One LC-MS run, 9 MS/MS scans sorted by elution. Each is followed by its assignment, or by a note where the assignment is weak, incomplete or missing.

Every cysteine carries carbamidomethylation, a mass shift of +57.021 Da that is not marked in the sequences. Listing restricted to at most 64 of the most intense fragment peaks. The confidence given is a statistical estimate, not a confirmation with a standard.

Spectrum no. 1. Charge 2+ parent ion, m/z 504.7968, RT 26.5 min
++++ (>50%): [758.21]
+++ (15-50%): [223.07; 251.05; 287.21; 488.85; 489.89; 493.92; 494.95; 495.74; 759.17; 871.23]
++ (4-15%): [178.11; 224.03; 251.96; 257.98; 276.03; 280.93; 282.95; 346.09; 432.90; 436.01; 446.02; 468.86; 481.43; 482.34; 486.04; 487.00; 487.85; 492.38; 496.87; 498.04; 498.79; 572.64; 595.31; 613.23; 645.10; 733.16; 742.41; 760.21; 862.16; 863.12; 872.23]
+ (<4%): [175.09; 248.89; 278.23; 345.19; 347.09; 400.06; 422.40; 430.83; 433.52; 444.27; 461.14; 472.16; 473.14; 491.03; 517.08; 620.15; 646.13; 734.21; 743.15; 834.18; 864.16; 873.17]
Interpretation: HILQQLEK
Probability correct: 99%
Elemental formula: C45H77N13O13
Backbone bonds with an ion: 7 of 7
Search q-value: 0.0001
Neutral mass: 1007.579 Da
What each peak is:
mz,ion
276.03,y2
517.08,y4
645.10,y5
758.21,y6
871.23,y7
251.05,b2
620.15,b5
733.16,b6
862.16,b7
257.98,y2-H2O
346.09,b3-H2O
223.07,a2
495.74,precursor-H2O^2+
646.13,y5 isotope
734.21,b6 isotope
759.17,y6 isotope
863.12,b7 isotope
872.23,y7 isotope

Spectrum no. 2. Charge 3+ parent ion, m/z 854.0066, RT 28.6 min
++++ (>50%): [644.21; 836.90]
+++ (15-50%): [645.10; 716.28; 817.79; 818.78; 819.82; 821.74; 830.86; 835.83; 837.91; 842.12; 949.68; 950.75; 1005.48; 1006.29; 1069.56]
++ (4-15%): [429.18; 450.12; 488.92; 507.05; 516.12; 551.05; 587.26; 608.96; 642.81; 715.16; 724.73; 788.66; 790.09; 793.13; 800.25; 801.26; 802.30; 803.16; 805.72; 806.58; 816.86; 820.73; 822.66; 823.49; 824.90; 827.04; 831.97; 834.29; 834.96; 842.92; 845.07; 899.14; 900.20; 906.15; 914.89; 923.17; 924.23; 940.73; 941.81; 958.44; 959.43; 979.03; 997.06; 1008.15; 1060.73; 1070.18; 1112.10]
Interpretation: MYQGAGGDM(+15.99)GGAM(+15.99)DDDGPSAGASGAGPK
Probability correct: 80%
Next best: M(+15.99)YQGAGGDMGGAM(+15.99)DDDGPSAGASGAGPK 10%
Neutral mass: 2558.998 Da
What each peak is, taking the likeliest candidate:
mz,ion
429.18,y5
516.12,y6
587.26,y7
644.21,y8
715.16,y9
802.30,y10
724.73,y16^2+
788.66,y18^2+
1005.48,y23^2+
1069.56,y25^2+
551.05,b5
1112.10,b12
923.17,b19^2+
949.68,b20-H2O^2+
645.10,y8 isotope

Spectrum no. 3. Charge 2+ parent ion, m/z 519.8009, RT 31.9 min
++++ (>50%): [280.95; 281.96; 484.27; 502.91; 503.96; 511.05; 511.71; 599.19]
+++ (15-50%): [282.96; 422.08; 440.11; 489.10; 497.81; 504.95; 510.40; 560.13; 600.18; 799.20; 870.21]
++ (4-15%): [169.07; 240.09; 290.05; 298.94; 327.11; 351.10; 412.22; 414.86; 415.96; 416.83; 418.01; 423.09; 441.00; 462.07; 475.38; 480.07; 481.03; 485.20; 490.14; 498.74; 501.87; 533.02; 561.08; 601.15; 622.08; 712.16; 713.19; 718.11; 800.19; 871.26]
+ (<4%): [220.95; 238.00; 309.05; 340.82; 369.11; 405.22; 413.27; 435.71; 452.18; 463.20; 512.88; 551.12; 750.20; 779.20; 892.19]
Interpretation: APASLPNQLK
Probability correct: 99%
Elemental formula: C46H79N13O14
Backbone bonds with an ion: 8 of 9
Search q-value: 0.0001
Neutral mass: 1037.587 Da
What each peak is:
mz,ion
501.87,y4
599.19,y5
712.16,y6
799.20,y7
870.21,y8
484.27,y9^2+
169.07,b2
240.09,b3
327.11,b4
440.11,b5
779.20,b8
892.19,b9
309.05,b4-H2O
422.08,b5-H2O
298.94,a4
511.05,precursor-H2O^2+
423.09,b5-H2O isotope
441.00,b5 isotope
600.18,y5 isotope
713.19,y6 isotope
800.19,y7 isotope
871.26,y8 isotope

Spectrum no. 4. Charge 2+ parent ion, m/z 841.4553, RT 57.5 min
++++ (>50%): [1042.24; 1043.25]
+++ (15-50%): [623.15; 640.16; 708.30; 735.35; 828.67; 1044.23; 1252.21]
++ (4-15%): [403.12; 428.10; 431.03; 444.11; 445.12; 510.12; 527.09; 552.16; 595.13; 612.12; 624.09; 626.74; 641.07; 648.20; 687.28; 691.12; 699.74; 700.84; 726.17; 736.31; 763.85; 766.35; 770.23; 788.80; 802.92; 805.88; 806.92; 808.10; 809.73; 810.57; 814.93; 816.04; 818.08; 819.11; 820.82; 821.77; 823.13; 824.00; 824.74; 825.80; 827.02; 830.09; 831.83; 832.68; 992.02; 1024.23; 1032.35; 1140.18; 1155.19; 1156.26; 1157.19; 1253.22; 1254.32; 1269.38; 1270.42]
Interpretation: VIAENLPEEEIQGLK
Probability correct: 99%
Elemental formula: C74H124N18O26
Backbone bonds with an ion: 7 of 14
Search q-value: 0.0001
Neutral mass: 1680.896 Da
What each peak is:
mz,ion
445.12,y4
687.28,y6
1042.24,y9
1155.19,y10
1269.38,y11
699.74,y12^2+
735.35,y13^2+
527.09,b5
640.16,b6
428.10,y4-NH3
1024.23,y9-H2O
510.12,b5-NH3
623.15,b6-NH3
612.12,a6
624.09,b6-NH3 isotope
641.07,b6 isotope
1043.25,y9 isotope
1270.42,y11 isotope

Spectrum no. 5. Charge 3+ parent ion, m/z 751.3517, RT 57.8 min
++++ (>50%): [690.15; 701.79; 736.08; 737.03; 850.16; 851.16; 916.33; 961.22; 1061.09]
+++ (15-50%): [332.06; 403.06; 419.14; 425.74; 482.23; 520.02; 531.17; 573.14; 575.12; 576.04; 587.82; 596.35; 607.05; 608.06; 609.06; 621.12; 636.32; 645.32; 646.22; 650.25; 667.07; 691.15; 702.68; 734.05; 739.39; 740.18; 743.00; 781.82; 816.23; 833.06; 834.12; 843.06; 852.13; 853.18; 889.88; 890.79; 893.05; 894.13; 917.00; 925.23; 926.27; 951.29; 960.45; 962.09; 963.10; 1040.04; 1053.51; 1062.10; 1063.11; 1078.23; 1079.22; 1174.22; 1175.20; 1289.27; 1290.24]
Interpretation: YEVQTDPEVLDLCDTAAGQK
Probability correct: 99%
Elemental formula: C95H150N24O37S
Backbone bonds with an ion: 13 of 19
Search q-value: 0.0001
Neutral mass: 2251.033 Da
What each peak is:
mz,ion
332.06,y3
403.06,y4
575.12,y6
690.15,y7
850.16,y8
425.74,y8^2+
482.23,y9^2+
1078.23,y10
596.35,y11^2+
520.02,b4
621.12,b5
736.08,b6
587.82,b10^2+
1289.27,b11
645.32,b11^2+
701.79,b12^2+
781.82,b13^2+
889.88,b15^2+
925.23,b16^2+
961.22,b17^2+
1053.51,b19^2+
636.32,b11-H2O^2+
916.33,b16-H2O^2+
816.23,y15^2+ or b7-NH3
833.06,b7 or y8-NH3
576.04,y6 isotope
691.15,y7 isotope
737.03,b6 isotope
851.16,y8 isotope
1079.22,y10 isotope
1290.24,b11 isotope

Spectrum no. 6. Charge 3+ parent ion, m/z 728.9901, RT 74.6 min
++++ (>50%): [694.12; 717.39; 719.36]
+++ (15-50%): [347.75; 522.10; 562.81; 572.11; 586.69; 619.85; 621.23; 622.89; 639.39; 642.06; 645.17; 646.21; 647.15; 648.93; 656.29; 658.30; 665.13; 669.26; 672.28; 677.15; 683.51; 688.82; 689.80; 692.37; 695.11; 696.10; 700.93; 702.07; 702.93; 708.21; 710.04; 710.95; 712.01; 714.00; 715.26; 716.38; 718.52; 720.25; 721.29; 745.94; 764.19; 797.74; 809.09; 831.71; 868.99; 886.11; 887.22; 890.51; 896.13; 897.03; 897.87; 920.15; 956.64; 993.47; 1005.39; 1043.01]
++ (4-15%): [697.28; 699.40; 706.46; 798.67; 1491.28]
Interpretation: TPEVVVDESWFSDPDFCR
Probability correct: 90%
Elemental formula: C97H137N23O33S
Backbone bonds with an ion: 4 of 17
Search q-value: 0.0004
Neutral mass: 2183.948 Da
What each peak is:
mz,ion
694.12,y5
347.75,y5^2+
809.09,y6
896.13,y7
522.10,y8^2+
572.11,b10^2+
645.17,b11^2+
688.82,b12^2+
677.15,y5-NH3
562.81,b10-H2O^2+
695.11,y5 isotope

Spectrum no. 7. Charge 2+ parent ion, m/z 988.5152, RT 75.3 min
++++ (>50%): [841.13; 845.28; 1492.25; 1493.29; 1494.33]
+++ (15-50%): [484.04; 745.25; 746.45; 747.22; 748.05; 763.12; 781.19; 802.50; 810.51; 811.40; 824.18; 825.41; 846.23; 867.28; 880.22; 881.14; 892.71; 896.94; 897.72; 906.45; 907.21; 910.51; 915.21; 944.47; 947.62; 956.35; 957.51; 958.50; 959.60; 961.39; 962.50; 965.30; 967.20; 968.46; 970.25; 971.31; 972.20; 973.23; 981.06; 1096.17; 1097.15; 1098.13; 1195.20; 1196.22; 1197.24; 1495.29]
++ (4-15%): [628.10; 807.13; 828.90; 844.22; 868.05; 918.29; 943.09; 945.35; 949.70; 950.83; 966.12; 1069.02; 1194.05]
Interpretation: EIIQPTVVDPASFM(+15.99)VWK
Probability correct: 90%
Elemental formula: C92H142N20O26S
Backbone bonds with an ion: 5 of 16
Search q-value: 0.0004
Neutral mass: 1975.016 Da
What each peak is:
mz,ion
981.06,y8
1096.17,y9
1195.20,y10
810.51,y14^2+
484.04,b4
781.19,b7
880.22,b8
763.12,b7-H2O
867.28,y15^2+ or y7-NH3
881.14,b8 isotope
1196.22,y10 isotope

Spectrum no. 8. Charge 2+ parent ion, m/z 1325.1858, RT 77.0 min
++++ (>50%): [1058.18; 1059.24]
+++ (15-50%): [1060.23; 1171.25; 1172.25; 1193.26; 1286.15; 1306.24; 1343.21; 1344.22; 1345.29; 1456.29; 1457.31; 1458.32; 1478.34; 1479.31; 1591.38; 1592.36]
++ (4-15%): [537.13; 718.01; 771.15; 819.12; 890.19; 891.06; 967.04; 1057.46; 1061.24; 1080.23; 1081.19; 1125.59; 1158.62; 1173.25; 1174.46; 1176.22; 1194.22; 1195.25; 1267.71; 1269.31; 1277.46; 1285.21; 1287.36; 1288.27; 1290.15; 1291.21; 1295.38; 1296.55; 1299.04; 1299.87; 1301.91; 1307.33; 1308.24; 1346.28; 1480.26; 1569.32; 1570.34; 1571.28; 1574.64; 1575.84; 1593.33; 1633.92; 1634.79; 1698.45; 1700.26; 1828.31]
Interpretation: IPIVNPSTEEIIGDIPAATAEDVER
Probability correct: 99%
Elemental formula: C115H189N29O42
Backbone bonds with an ion: 11 of 24
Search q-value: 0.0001
Neutral mass: 2648.357 Da
What each peak is:
mz,ion
718.01,y6
819.12,y7
890.19,y8
1058.18,y10
1171.25,y11
1286.15,y12
1343.21,y13
1456.29,y14
1569.32,y15
1698.45,y16
537.13,b5
1080.23,b10
1193.26,b11
1306.24,b12
1478.34,b14
1591.38,b15
1269.31,y12-NH3
1176.22,b11-NH3
1574.64,b15-NH3
1059.24,y10 isotope
1081.19,b10 isotope
1172.25,y11 isotope
1194.22,b11 isotope
1307.33,b12 isotope
1479.31,b14 isotope
1592.36,b15 isotope

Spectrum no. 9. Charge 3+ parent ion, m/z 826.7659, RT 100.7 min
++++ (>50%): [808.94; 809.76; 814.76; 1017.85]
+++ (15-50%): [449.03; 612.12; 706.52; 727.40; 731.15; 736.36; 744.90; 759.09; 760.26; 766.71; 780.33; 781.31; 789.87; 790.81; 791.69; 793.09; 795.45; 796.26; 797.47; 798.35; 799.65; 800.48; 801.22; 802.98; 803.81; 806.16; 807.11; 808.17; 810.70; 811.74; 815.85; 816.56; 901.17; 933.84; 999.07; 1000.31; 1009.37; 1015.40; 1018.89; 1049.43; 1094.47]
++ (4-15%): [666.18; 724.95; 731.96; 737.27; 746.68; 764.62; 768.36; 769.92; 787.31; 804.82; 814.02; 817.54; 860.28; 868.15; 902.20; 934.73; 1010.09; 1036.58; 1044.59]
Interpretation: DLSQPIDVPLLDATVAAFYGTGSK
Probability correct: 90%
Elemental formula: C112H176N26O37
Backbone bonds with an ion: 5 of 23
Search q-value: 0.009
Neutral mass: 2477.276 Da
What each peak is:
mz,ion
612.12,y6
806.16,y16^2+
1017.85,y20^2+
789.87,b15^2+
1094.47,b21^2+

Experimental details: Enzyme used for proteolysis: trypsin. The method of fragmentation was CID. Expect fragment mass errors of up to 0.5 m/z.